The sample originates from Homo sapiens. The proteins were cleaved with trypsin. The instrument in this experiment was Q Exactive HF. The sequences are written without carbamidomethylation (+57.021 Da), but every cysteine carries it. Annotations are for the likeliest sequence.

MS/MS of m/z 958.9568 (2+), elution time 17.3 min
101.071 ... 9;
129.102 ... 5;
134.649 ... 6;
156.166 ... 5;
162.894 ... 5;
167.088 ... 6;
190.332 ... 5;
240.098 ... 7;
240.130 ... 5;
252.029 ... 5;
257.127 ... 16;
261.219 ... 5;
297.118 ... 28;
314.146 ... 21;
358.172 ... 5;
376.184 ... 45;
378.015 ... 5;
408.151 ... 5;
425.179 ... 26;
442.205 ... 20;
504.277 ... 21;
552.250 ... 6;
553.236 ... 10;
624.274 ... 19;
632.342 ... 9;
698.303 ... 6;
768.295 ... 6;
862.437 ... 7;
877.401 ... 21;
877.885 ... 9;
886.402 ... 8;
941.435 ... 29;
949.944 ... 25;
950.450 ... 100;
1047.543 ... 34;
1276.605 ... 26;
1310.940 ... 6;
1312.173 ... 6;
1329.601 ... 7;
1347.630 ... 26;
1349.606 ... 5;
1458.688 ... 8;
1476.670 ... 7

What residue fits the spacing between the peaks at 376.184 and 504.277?
The spacing comes out at 128.093. That corresponds to lysine (K), residue mass 128.095.

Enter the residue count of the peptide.
Residues: 19.

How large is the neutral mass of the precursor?
It is 1915.899 Da, since (m/z − 1.00728) × 2 gives that value.

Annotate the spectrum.
* 376.18 = y4
* 504.28 = y5
* 632.34 = y6
* 862.44 = y8
* 1047.54 = y10
* 1276.61 = y13
* 1347.63 = y14
* 314.15 = b3
* 442.21 = b4
* 129.10 = y1-H2O
* 358.17 = y4-H2O
* 1458.69 = y15-NH3
* 886.40 = y18-NH3(2+)
* 297.12 = b3-NH3
* 425.18 = b4-NH3
* 552.25 = b5-H2O
* 553.24 = b5-NH3
* 624.27 = b6-NH3
* 698.30 = b14-H2O(2+)
* 877.40 = b18-NH3(2+)
* 101.07 = a1
* 949.94 = parent-H2O(2+)
* 950.45 = parent-NH3(2+)
* 257.13 = int(QQ)

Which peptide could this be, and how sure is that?
1. QGQQQAGGDGKTEQKGGDK (confident, 99%)

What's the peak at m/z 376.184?
The ion observed at m/z 376.184 is y4. It represents the last 4 residues (GGDK), charge 1+.

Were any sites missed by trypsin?
2 missed, following K11 and K15.